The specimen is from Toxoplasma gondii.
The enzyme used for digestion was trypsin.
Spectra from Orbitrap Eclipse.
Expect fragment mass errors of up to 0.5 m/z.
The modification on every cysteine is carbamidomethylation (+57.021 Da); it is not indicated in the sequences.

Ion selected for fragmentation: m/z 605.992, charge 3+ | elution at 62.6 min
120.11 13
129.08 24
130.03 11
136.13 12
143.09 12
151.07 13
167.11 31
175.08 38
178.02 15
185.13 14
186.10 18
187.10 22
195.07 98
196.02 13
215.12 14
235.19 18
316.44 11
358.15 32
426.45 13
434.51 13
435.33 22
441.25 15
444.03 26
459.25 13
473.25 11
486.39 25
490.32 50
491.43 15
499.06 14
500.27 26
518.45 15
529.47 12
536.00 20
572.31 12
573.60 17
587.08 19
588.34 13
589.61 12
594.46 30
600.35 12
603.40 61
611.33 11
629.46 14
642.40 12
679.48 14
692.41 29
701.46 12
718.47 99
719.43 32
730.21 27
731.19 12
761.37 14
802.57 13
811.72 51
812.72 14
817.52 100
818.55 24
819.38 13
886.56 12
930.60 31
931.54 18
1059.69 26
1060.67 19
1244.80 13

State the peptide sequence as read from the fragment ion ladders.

Precursor m/z 605.992 at 3+ works out to 1814.954 Da neutral mass.

Series: y; read from: C-terminus; start: water plus a proton (19.018):
y1 175.08: +156.06 = R
y? 490.32: +315.24 = maybe E + W; order not shown
y? 603.40: +113.08 = L/I
y? 718.47: +115.07 = D
y? 817.52: +99.05 = V
y? 930.60: +113.08 = L/I
y? 1059.69: +129.09 = E
y? 1244.80: +185.11 = maybe A + N, or G + K/Q; order not shown
MH+ - last y ion: 571.16 = a gap, left open

Here is the b series, read from the N-terminus and starting from a proton (1.007):
b2 195.07: +194.06 = maybe G + H, or P + P; order not shown
b3 358.15: +163.08 = Y
b4 459.25: +101.10 = T
b5 572.31: +113.06 = L/I
b6 629.46: +57.15 = G
b8 886.56: +257.10 = maybe A + W, or C(+57.02) + P, or E + K/Q, or R + T; order not shown

The complement of y 1059.69 lies 127.82 from b 629.46: K/Q

The steps fix [194.06]YTLG(K/Q)ELVDL[315.24]R, where a mass stands for residues that they leave open. L = Leu or Ile.

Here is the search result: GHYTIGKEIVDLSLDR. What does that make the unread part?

194.06 Da is GH, whose residues add up to 194.080.
315.24 Da is SLD, whose residues add up to 315.143.
Total: 1814.953 Da calculated, 1814.954 Da from the precursor.

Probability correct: 0.99
Identified fragments: 136.13 imm(Y), 167.11 a2, 175.08 y1, 195.07 b2, 358.15 b3, 441.25 b4-H2O, 444.03 b8++, 459.25 b4, 473.25 y4-NH3, 490.32 y4, 491.43 y4 isotope, 500.27 b9++, 572.31 b5, 594.46 y10++, 600.35 precursor-H2O+++, 603.40 y5, 611.33 b6-H2O, 629.46 b6, 679.48 y12++, 718.47 y6, 719.43 y6 isotope, 730.21 y13++, 811.72 y14++, 817.52 y7, 818.55 y7 isotope, 886.56 b8, 930.60 y8, 931.54 y8 isotope, 1059.69 y9, 1060.67 y9 isotope, 1244.80 y11